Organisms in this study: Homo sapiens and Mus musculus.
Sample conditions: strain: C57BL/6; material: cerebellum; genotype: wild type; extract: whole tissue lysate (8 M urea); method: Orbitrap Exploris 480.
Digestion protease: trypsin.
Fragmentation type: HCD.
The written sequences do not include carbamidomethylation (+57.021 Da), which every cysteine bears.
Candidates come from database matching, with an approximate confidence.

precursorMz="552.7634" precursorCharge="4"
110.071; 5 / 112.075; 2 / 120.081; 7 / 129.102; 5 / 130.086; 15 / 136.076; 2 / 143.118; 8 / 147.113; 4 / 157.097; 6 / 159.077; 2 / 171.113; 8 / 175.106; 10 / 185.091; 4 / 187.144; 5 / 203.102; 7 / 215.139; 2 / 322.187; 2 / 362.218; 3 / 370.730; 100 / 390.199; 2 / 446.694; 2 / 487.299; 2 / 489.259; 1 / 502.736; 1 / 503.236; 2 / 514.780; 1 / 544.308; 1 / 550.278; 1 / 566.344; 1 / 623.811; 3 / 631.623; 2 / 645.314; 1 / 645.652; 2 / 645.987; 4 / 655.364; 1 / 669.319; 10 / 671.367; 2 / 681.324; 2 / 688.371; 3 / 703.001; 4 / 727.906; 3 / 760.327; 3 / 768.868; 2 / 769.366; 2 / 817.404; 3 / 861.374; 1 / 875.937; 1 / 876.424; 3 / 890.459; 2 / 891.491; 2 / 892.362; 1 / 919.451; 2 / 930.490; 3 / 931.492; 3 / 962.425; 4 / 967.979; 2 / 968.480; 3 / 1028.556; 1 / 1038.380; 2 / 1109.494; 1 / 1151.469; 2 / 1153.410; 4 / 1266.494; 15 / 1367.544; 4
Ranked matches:
  TTLDRMEDFEDDPRALGAR - confident
Mods: none
Precursor mass error: -1.4 ppm
Cleavages seen: 9 of 18
Precursor neutral mass: 2207.024 Da
Order not fixed by the main ion series: D4-E7, E10-D12, A15-R19
Annotated peaks: 120.081 immonium F, 143.118 internal LG-CO, 171.113 internal LG, 175.106 a2, 185.091 b2-H2O, 203.102 b2, 215.139 y6^3, 362.218 y7-NH3^2, 370.730 y7^2, 487.299 y5, 550.278 y10^2, 566.344 internal PRALGA, 623.811 y11^2, 631.623 y16^3, 669.319 y17^3, 681.324 y12^2, 703.001 y18^3, 861.374 b14^2, 962.425 b8, 1109.494 b9